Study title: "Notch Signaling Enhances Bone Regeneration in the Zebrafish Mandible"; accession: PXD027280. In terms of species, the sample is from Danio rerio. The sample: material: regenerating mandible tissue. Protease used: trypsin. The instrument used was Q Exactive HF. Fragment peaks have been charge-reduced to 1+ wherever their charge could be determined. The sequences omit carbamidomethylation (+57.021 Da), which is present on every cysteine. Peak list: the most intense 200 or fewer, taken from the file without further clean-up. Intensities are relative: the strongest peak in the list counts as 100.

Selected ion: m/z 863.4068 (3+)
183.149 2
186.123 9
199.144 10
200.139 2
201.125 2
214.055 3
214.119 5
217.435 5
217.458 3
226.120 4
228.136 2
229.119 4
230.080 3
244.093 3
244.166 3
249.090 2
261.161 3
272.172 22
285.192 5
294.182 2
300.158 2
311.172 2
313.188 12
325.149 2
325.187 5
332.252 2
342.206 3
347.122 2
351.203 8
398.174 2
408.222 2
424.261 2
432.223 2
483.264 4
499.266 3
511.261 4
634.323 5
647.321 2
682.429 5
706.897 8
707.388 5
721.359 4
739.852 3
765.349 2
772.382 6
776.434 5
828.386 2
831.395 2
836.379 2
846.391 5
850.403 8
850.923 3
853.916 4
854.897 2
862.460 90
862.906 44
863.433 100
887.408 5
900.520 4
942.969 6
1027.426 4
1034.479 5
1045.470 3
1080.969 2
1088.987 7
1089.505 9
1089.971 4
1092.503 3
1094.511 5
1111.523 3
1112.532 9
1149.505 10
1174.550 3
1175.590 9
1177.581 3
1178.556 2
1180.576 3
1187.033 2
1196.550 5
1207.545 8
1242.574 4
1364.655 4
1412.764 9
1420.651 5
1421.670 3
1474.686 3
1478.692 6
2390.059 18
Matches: {"VVNVSSCGHDLGTIDFDCINTHK": "fairly high, 90%"}
Elemental formula: C108H170N32O38S2; Monoisotopic mass: 2587.1795 Da; Share of listed intensity explained: 16%; Bond coverage: 9 of 22; Neutral mass: 2587.199 Da; Order taken from the database: S5-L11, G12-I14, C18-I19, N20-K23
Matched peaks: 199.144 = b2 | 285.192 = a3 | 313.188 = b3 | 499.266 = y4 | 772.382 = y6 | 887.408 = y7 | 1034.479 = y8 | 1045.470 = b19²⁺ | 1088.987 = y19²⁺ | 1149.505 = y9 | 1187.033 = y21-NH3²⁺ | 1207.545 = b12-H2O | 1420.651 = y12 | 2390.059 = y21